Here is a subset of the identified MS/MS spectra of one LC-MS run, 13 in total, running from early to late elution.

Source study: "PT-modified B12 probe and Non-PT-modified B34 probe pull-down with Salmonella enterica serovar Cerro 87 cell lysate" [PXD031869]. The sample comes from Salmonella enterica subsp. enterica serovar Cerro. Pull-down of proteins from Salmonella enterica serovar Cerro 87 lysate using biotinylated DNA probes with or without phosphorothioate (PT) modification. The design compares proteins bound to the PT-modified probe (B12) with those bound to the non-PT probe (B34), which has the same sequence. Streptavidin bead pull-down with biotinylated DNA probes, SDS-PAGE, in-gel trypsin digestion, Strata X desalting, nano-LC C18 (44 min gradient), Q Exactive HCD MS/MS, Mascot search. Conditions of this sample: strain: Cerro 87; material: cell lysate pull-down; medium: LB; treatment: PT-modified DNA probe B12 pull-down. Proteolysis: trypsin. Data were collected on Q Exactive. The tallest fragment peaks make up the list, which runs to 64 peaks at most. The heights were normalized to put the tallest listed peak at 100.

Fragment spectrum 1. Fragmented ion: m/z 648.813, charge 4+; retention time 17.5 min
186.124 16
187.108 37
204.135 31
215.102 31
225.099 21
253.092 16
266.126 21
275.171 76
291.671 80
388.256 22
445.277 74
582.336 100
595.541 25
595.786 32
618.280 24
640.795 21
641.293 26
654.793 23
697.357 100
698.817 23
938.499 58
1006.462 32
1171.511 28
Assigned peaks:
204.135	y2
275.171	y3
388.256	y4
445.277	y5
582.336	y6
291.671	y6^2
697.357	y7
938.499	y10
215.102	b2
641.293	b6
1171.511	b11
654.793	b12^2
186.124	y2-H2O
187.108	a2
225.099	internal HS
253.092	internal DH
266.126	internal HQ
Suggested sequence: VDSTTHQTETAHSASTGAIDHGIAGK
Probability correct: 90%
Close rivals: n/a
Molecular formula: C106H170N34O42 | Precursor neutral mass: 2591.223 Da

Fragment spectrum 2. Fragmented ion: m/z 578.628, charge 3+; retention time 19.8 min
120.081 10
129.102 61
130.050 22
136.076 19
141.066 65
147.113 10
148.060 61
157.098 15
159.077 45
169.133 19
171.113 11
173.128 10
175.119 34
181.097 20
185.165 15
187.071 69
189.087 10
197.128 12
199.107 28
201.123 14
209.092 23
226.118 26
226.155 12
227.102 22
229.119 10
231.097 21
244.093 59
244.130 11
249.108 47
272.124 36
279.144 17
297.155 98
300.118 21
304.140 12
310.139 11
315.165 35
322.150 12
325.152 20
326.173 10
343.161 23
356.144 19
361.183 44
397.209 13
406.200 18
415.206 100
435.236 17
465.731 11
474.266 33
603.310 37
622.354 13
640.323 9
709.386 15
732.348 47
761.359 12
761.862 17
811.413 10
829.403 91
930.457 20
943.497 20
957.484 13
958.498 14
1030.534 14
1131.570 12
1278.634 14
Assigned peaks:
148.060	y1
249.108	y2
732.348	y7
957.484	y9
1278.634	y12
187.071	b2
244.093	b3
343.161	b4
130.050	y1-H2O
231.097	y2-H2O
325.152	b4-H2O
159.077	a2
315.165	a4
272.124	internal DGV
304.140	internal PSH-H2O
322.150	internal PSH
326.173	internal PVE
397.209	internal PVEA
435.236	internal LPSH
622.354	internal PKPVEA
Suggested sequence: ADGVLPSHPKPVEASTE
Probability correct: 99%
Close rivals: n/a
Molecular formula: C75H120N20O27 | Precursor neutral mass: 1732.862 Da

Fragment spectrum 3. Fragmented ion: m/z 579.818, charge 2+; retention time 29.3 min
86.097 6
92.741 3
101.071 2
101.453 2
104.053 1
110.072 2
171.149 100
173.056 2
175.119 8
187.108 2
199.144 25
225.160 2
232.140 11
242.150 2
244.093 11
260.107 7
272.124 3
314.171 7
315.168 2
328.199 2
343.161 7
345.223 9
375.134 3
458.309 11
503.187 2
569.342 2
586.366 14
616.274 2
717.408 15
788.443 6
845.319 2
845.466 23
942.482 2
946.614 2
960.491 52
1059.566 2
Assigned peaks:
175.119	y1
232.140	y2
345.223	y3
458.309	y4
586.366	y5
717.408	y6
788.443	y7
845.466	y8
960.491	y9
1059.566	y10
199.144	b2
314.171	b3
328.199	y3-NH3
569.342	y5-NH3
942.482	y9-H2O
171.149	a2
173.056	internal DG
242.150	internal QI
244.093	internal DGA
260.107	internal MQ
272.124	internal VDG
343.161	internal VDGA
375.134	internal DGAM
86.097	imm L/I
101.071	imm Q
104.053	imm M
Suggested sequence: VVDGAMQIIGR
Probability correct: 99%
Close rivals: n/a
Molecular formula: C49H87N15O15S | Precursor neutral mass: 1157.621 Da

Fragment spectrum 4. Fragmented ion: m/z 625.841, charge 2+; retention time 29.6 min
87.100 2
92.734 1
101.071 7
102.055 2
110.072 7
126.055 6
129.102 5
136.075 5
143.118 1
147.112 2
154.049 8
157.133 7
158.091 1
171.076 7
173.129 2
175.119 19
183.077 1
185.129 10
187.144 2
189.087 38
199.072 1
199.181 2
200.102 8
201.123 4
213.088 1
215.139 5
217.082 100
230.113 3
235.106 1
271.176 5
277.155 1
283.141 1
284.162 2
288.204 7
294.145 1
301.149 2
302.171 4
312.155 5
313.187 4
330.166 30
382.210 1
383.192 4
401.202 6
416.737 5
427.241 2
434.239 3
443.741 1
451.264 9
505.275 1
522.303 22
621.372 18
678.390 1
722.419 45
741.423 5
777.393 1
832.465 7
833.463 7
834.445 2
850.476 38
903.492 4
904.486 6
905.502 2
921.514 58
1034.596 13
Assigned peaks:
175.119	y1
288.204	y2
451.264	y3
522.303	y4
621.372	y5
722.419	y6
850.476	y7
921.514	y8
1034.596	y9
217.082	b2
330.166	b3
401.202	b4
158.091	y1-NH3
271.176	y2-NH3
434.239	y3-NH3
505.275	y4-NH3
832.465	y7-H2O
416.737	y7-H2O^2
904.486	y8-NH3
199.072	b2-H2O
312.155	b3-H2O
383.192	b4-H2O
189.087	a2
302.171	a3
157.133	internal IA-CO
173.129	internal TV-CO
185.129	internal IA
200.102	internal AQ
201.123	internal TV
230.113	internal QT
235.106	internal AY
277.155	internal YI
283.141	internal AQT-H2O
301.149	internal AQT
313.187	internal IAQ
101.071	imm Q
102.055	imm E
136.075	imm Y
833.463	y7-H2O M+1
Suggested sequence: SEIAQTVAYIR
Probability correct: 99%
Close rivals: n/a
Molecular formula: C55H91N15O18 | Precursor neutral mass: 1249.667 Da

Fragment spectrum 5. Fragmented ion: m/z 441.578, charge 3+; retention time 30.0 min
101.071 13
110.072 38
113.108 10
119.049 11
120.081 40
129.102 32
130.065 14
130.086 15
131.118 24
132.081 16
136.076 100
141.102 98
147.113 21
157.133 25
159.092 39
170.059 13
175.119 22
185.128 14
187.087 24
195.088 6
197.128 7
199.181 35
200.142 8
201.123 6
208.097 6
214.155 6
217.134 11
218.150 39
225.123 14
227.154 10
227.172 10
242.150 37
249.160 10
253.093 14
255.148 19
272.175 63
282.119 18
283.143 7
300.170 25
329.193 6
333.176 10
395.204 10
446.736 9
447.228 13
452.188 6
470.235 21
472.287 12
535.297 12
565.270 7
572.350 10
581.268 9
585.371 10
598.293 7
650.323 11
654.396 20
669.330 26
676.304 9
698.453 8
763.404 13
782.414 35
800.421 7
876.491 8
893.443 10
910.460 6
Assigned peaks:
147.113	y1
218.150	y2
333.176	y3
470.235	y4
598.293	y5
669.330	y6
782.414	y7
300.170	b2
654.396	b5
129.102	y1-H2O
130.086	y1-NH3
201.123	y2-NH3
581.268	y5-NH3
893.443	y8-NH3
446.736	y8-H2O^2
447.228	y8-NH3^2
272.175	a2
452.188	internal AQHD
101.071	imm Q
110.072	imm H
159.092	imm W
Suggested sequence: LWLQLAQHDAK
Probability correct: 95%
Close rivals: n/a
Molecular formula: C61H95N17O16 | Precursor neutral mass: 1321.712 Da

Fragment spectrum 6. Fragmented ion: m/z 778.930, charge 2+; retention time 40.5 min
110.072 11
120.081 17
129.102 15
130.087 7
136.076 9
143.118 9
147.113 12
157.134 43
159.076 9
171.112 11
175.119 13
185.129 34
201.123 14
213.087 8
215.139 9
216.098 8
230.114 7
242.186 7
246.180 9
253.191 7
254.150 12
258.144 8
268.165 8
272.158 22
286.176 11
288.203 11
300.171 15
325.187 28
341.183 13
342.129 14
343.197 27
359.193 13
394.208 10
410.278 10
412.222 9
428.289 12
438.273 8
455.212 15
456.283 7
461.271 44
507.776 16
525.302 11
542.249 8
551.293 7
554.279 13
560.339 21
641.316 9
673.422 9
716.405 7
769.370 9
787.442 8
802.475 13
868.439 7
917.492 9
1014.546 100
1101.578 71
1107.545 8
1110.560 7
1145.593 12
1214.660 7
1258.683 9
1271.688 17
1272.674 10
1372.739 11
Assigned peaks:
147.113	y1
246.180	y2
461.271	y4
560.339	y5
673.422	y6
917.492	y8
1014.546	y9
507.776	y9^2
1101.578	y10
551.293	y10^2
1214.660	y11
1271.688	y12
1372.739	y13
185.129	b2
286.176	b3
343.197	b4
456.283	b5
129.102	y1-H2O
130.087	y1-NH3
268.165	b3-H2O
325.187	b4-H2O
438.273	b5-H2O
525.302	b6-H2O
157.134	a2
428.289	a5
143.118	internal GL-CO
159.076	internal TG
171.112	internal GL
201.123	internal LS
213.087	internal PD
215.139	internal LT
216.098	internal SQ
254.150	internal LTG-H2O
258.144	internal GLS
272.158	internal LTG
342.129	internal PDE
359.193	internal TGLS
455.212	internal PDEI
554.279	internal PDEIV
641.316	internal PDEIVS
Suggested sequence: ALTGLSPDEIVSQVK
Probability correct: 99%
Close rivals: n/a
Molecular formula: C68H117N17O24 | Precursor neutral mass: 1555.845 Da

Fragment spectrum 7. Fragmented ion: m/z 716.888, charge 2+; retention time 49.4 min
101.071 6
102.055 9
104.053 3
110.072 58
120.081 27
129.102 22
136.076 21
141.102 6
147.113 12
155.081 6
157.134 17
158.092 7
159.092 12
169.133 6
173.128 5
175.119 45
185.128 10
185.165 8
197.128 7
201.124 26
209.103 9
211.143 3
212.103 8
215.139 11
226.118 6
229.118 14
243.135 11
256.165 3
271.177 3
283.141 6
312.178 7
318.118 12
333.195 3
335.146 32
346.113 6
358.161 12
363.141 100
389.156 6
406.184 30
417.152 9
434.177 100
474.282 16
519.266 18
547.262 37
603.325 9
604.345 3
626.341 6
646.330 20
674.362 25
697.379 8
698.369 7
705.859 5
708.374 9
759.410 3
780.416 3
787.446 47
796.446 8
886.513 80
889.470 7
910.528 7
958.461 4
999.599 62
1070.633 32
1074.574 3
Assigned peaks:
175.119	y1
474.282	y3
603.325	y4
674.362	y5
787.446	y6
886.513	y7
999.599	y8
1070.633	y9
604.345	y10^2
363.141	b3
434.177	b4
547.262	b5
646.330	b6
759.410	b7
158.092	y1-NH3
271.177	y2-NH3
346.113	b3-NH3
417.152	b4-NH3
335.146	a3
406.184	a4
519.266	a5
708.374	precursor-NH3^2
157.134	internal AI-CO
185.128	internal AI
209.103	internal HA
101.071	imm Q
102.055	imm E
110.072	imm H
159.092	imm W
Suggested sequence: (-17.03)-QNHAIVLAEWLR
Probability correct: 99%
Close rivals: n/a
Molecular formula: C66H101N19O17 | Precursor neutral mass: 1431.761 Da

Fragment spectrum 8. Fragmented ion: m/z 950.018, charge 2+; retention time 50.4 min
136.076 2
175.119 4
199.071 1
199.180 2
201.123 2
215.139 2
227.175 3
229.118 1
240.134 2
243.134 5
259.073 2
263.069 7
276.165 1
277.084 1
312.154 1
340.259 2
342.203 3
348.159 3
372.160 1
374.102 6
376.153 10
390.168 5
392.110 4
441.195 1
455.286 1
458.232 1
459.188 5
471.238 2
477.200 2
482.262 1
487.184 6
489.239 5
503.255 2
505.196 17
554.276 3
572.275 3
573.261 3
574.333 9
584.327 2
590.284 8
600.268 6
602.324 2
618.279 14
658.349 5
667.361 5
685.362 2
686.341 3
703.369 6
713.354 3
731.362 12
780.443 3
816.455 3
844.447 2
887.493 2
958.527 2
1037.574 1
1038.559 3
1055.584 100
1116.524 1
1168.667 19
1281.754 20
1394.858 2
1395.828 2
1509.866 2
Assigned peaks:
175.119	y1
276.165	y2
574.333	y5
703.369	y6
816.455	y7
887.493	y8
958.527	y9
1055.584	y10
1168.667	y11
1281.754	y12
1509.866	y14
243.134	b2
390.168	b3
505.196	b4
618.279	b5
731.362	b6
844.447	b7
685.362	y6-H2O
686.341	y6-NH3
1037.574	y10-H2O
1038.559	y10-NH3
372.160	b3-H2O
441.195	b4-CH4SO
487.184	b4-H2O
600.268	b5-H2O
667.361	b6-CH4SO
713.354	b6-H2O
215.139	a2
477.200	a4
590.284	a5
199.180	internal IL-CO
201.123	internal DI-CO
227.175	internal IL
229.118	internal DI
240.134	internal PAA
259.073	internal EM(+15.99)-H2O
263.069	internal M(+15.99)D
277.084	internal EM(+15.99)
340.259	internal ILI
342.203	internal DIL
374.102	internal EM(+15.99)D-H2O
376.153	internal M(+15.99)DI
392.110	internal EM(+15.99)D
455.286	internal DILI
482.262	internal PAALE
489.239	internal M(+15.99)DIL
Suggested sequence: LEM(+15.99)DILIPAALEGQITR
Probability correct: 99%
Close rivals: n/a
Molecular formula: C83H143N21O27S | Precursor neutral mass: 1898.021 Da

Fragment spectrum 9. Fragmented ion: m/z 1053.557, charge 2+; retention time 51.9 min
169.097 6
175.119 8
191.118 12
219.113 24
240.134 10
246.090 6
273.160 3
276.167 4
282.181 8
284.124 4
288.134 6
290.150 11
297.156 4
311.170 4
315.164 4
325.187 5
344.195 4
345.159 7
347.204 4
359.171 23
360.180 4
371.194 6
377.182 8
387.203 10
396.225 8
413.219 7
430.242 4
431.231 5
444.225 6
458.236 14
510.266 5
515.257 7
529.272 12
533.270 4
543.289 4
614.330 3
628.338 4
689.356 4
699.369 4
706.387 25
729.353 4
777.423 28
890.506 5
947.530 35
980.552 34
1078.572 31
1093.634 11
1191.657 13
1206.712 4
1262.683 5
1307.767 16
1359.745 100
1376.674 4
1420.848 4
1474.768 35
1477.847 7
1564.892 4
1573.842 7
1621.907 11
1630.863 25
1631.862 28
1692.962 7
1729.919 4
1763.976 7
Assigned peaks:
175.119	y1
276.167	y2
347.204	y3
510.266	y4
706.387	y6
777.423	y7
890.506	y8
947.530	y9
1078.572	y10
1191.657	y11
1262.683	y12
1359.745	y13
1474.768	y14
1573.842	y15
1630.863	y16
1729.919	y17
219.113	b2
290.150	b3
377.182	b4
533.270	b6
689.356	y6-NH3
359.171	b4-H2O
458.236	b5-H2O
515.257	b6-H2O
614.330	b7-H2O
729.353	b8-H2O
191.118	a2
169.097	internal PA
282.181	internal PAL
284.124	internal DPA
315.164	internal ASVG
371.194	internal VGVD
413.219	internal PALM
431.231	internal APVY
1631.862	y16 M+1
Suggested sequence: AFASVGVDPALMGIAPVYATR
Probability correct: 99%
Close rivals: n/a
Molecular formula: C96H152N24O27S | Precursor neutral mass: 2105.099 Da

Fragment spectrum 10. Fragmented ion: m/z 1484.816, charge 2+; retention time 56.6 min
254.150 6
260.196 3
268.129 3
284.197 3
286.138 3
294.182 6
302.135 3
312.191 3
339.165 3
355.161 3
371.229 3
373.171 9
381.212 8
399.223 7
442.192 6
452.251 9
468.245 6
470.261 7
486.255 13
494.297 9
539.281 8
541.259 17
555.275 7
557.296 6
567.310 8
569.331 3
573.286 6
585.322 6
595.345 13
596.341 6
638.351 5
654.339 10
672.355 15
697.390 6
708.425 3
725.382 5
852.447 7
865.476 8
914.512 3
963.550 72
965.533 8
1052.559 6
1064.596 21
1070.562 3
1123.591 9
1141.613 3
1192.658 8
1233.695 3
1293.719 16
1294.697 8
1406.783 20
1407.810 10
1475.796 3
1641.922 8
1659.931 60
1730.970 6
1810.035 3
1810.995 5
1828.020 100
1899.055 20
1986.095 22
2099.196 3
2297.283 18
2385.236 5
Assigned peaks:
260.196	y2
494.297	y4
595.345	y5
708.425	y6
963.550	y9
1064.596	y10
1192.658	y11
1293.719	y12
1406.783	y13
1659.931	y16
1730.970	y17
1828.020	y18
914.512	y18^2
1899.055	y19
1986.095	y20
2099.196	y21
2297.283	y23
302.135	b3
585.322	b6
672.355	b7
1070.562	b11
1141.613	b12
1641.922	y16-H2O
1810.995	y18-NH3
567.310	b6-H2O
654.339	b7-H2O
852.447	b9-H2O
965.533	b10-H2O
1052.559	b11-H2O
1123.591	b12-H2O
1475.796	precursor-H2O^2
254.150	internal PGV
284.197	internal LGL
286.138	internal DLG
294.182	internal PTL-H2O
312.191	internal PTL
371.229	internal LGLS
373.171	internal SDLG
399.223	internal DLGL
470.261	internal PTLSA
557.296	internal PGTITS
596.341	internal PGVLTQ
Suggested sequence: VSDLGLSPTLSAPAPGVLTQTPGTITSFLK
Probability correct: 99%
Close rivals: n/a
Molecular formula: C134H222N32O43 | Precursor neutral mass: 2967.617 Da

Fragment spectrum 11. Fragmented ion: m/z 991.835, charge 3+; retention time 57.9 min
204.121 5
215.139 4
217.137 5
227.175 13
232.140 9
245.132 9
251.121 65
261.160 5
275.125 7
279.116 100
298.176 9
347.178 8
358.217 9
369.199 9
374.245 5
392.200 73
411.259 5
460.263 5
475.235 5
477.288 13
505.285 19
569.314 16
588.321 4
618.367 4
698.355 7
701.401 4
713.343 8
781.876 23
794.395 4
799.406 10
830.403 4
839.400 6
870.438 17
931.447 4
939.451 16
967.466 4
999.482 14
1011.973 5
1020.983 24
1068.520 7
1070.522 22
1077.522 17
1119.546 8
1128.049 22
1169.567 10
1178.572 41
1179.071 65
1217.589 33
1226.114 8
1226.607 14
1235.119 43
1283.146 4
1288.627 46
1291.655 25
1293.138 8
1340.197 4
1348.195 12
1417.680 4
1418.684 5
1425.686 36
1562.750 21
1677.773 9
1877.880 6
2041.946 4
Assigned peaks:
232.140	y2
369.199	y3
569.314	y5
698.355	y6
799.406	y7
870.438	y8
999.482	y9
1070.522	y10
1217.589	y11
1288.627	y12
1425.686	y13
713.343	y13^2
1562.750	y14
781.876	y14^2
1677.773	y15
1877.880	y17
939.451	y17^2
1020.983	y18^2
1077.522	y19^2
1128.049	y20^2
1178.572	y21^2
1235.119	y22^2
1291.655	y23^2
1348.195	y24^2
279.116	b2
392.200	b3
505.285	b4
618.367	b5
1011.973	y18-H2O^2
1068.520	y19-H2O^2
1169.567	y21-H2O^2
1226.114	y22-H2O^2
1226.607	y22-NH3^2
1283.146	y23-NH3^2
701.401	b6-H2O
251.121	a2
477.288	a4
215.139	internal LT
217.137	internal ML-CO
227.175	internal LI
245.132	internal ML
275.125	internal HH
358.217	internal MLI
1179.071	y21^2 M+1
Suggested sequence: FMLILTTLYSLDHHAFAEATESLHGR
Probability correct: 99%
Close rivals: n/a
Molecular formula: C135H205N35O39S | Precursor neutral mass: 2972.483 Da

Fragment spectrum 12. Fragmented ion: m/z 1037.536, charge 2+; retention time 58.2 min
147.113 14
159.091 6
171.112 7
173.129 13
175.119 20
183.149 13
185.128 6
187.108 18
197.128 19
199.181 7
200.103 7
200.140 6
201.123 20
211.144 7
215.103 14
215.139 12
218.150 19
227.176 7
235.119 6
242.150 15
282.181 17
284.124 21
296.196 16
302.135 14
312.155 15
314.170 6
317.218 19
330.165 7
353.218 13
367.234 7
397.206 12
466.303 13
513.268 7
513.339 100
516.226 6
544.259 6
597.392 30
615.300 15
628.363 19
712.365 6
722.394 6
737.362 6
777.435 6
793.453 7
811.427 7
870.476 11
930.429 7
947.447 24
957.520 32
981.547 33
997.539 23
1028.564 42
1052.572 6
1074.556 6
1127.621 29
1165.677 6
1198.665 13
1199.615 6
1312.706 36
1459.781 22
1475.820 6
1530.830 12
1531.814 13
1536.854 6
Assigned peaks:
147.113	y1
218.150	y2
317.218	y3
513.339	y5
628.363	y6
957.520	y9
1028.564	y10
1127.621	y11
1198.665	y12
1312.706	y13
1459.781	y14
1530.830	y15
215.103	b2
302.135	b3
544.259	b5
615.300	b6
947.447	b9
200.140	y2-H2O
201.123	y2-NH3
284.124	b3-H2O
397.206	b4-H2O
930.429	b9-NH3
187.108	a2
171.112	internal AV
197.128	internal PV
242.150	internal AVA
296.196	internal PVV
312.155	internal DPV
314.170	internal LEA
330.165	internal SLE
367.234	internal PVVA
Suggested sequence: DVSLEAFNAVASELDPVVAK
Probability correct: 99%
Close rivals: n/a
Molecular formula: C92H148N22O32 | Precursor neutral mass: 2073.057 Da

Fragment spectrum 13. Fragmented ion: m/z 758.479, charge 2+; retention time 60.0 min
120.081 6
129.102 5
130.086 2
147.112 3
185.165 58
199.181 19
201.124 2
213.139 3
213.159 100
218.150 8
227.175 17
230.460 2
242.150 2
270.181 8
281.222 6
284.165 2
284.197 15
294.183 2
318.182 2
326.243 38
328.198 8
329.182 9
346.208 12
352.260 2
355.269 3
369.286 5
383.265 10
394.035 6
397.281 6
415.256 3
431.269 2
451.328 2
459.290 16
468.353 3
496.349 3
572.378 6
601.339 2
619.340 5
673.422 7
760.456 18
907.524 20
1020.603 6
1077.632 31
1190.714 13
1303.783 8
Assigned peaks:
147.112	y1
218.150	y2
346.208	y3
459.290	y4
572.378	y5
673.422	y6
760.456	y7
907.524	y8
1020.603	y9
1077.632	y10
1190.714	y11
213.159	b2
326.243	b3
496.349	b5
129.102	y1-H2O
130.086	y1-NH3
201.124	y2-NH3
328.198	y3-H2O
329.182	y3-NH3
185.165	a2
468.353	a5
199.181	internal IL-CO
227.175	internal IL
242.150	internal LQ
284.197	internal LLG
318.182	internal GLF
397.281	internal ILLG
415.256	internal STLL
120.081	imm F
Suggested sequence: VILLGLFSTLLQAK
Probability correct: 99%
Close rivals: n/a
Molecular formula: C73H126N16O18 | Precursor neutral mass: 1514.943 Da